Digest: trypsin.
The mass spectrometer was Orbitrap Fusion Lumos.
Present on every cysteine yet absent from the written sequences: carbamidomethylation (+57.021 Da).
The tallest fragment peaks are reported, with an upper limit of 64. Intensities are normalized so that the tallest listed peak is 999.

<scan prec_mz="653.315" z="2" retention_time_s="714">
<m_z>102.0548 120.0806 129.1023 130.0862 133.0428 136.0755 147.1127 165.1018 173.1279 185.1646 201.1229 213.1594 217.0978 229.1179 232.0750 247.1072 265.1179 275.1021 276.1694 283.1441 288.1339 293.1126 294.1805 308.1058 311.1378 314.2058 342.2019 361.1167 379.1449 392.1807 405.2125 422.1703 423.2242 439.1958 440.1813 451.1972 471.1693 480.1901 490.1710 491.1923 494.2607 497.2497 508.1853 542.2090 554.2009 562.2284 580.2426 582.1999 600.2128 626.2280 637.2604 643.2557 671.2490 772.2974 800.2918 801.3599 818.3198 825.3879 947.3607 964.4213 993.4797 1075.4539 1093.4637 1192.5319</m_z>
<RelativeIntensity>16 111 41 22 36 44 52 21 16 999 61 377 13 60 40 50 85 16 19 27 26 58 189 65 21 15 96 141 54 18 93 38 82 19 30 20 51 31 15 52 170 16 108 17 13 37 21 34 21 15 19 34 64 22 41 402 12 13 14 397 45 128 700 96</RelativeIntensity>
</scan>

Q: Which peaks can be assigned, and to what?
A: y1 147.1127 | y2 294.1805 | y3 423.2242 | y4 494.2607 | y6 801.3599 | y7 964.4213 | y8 1093.4637 | y9 1192.5319 | b2 213.1594 | b3 342.2019 | y1-H2O 129.1023 | y1-NH3 130.0862 | y2-H2O 276.1694 | y3-H2O 405.2125 | y5-NH3 637.2604 | y6-H2O^2 392.1807 | y8-H2O 1075.4539 | a2 185.1646 | a3 314.2058 | int VE-CO 201.1229 | int VE 229.1179 | int CA 232.0750 | int EY-CO 265.1179 | int EY-H2O 275.1021 | int YF-CO 283.1441 | int EY 293.1126 | int FC 308.1058 | int YF 311.1378 | int CAE 361.1167 | int FCA 379.1449 | int EYF-H2O 422.1703 | int EYF 440.1813 | int YFC 471.1693 | int FCAE 508.1853 | int YFCA 542.2090 | int EYFC 600.2128 | imm(E) 102.0548 | imm(F) 120.0806 | imm(C(cam)) 133.0428 | imm(Y) 136.0755

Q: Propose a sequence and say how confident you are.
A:
- LVEYFCAEFK: 99%